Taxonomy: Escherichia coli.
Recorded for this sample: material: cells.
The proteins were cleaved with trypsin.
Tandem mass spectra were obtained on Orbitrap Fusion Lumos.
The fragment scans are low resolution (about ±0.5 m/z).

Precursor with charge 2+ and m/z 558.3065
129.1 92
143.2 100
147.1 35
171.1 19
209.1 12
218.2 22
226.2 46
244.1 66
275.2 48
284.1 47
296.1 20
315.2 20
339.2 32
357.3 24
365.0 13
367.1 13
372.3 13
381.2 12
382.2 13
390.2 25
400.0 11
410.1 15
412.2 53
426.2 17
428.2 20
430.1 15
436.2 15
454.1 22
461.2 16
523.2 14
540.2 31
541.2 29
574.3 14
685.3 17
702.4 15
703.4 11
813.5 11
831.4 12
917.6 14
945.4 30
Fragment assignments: 147.1 = y1; 218.2 = y2; 574.3 = y5; 702.4 = y6; 831.4 = y7; 945.4 = y8; 171.1 = b2; 129.1 = y1-H2O; 685.3 = y6-NH3; 143.2 = a2
Best match: GLNEQDKLAK
Reliability: almost certain, 99%
Mods: none
Chemical formula: C47H82N14O17
Theoretical neutral mass: 1114.5982 Da
Mass error: +0.2 ppm
Share of listed intensity explained: 34%
Bond coverage: 6 of 9
Protein match: Phosphonates-binding periplasmic protein (phnD, P16682)